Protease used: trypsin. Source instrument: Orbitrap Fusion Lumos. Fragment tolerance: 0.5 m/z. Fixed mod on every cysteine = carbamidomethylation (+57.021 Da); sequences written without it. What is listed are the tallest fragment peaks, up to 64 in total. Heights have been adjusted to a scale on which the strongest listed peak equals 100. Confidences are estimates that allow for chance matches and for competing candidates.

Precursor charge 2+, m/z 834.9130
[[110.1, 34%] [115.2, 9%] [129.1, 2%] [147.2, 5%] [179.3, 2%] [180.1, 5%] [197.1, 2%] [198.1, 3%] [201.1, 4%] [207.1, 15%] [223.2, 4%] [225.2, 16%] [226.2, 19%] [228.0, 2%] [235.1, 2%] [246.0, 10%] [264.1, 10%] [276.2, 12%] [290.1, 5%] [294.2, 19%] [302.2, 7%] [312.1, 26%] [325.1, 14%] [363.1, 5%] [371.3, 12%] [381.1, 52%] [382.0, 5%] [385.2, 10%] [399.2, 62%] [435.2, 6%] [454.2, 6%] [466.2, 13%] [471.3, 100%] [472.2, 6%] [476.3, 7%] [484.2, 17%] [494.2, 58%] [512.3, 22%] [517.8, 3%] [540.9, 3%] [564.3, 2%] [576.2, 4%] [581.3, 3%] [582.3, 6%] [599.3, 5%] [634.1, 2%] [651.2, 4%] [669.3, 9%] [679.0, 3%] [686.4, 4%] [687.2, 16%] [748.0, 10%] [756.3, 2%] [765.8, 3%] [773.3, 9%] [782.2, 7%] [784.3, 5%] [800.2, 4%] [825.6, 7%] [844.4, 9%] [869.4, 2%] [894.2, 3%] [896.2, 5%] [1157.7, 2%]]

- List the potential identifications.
  SSHSLPSEASSQPQVK
Confidence: 0.99

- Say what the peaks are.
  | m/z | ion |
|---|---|
| 246.0 | y(2) |
| 471.3 | y(4) |
| 599.3 | y(5) |
| 686.4 | y(6) |
| 773.3 | y(7) |
| 844.4 | y(8) |
| 1157.7 | y(11) |
| 748.0 | y(14)++ |
| 312.1 | b(3) |
| 399.2 | b(4) |
| 512.3 | b(5) |
| 896.2 | b(9) |
| 129.1 | y(1)-H2O |
| 454.2 | y(4)-NH3 |
| 582.3 | y(5)-NH3 |
| 669.3 | y(6)-NH3 |
| 756.3 | y(7)-NH3 |
| 294.2 | b(3)-H2O |
| 381.1 | b(4)-H2O |
| 494.2 | b(5)-H2O |
| 371.3 | a(4) |
| 484.2 | a(5) |
| 110.1 | H immonium |
| 382.0 | b(4)-H2O 13C |
| 472.2 | y(4) 13C |

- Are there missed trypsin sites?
  Missed sites: 0.

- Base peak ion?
  At m/z 471.3: y(4), corresponding to the last 4 residues (PQVK), charge 1+.

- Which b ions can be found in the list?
  b3, b4, b5 and b9.

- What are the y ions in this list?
  y2, y4, y5, y6, y7, y8, y11 and y14.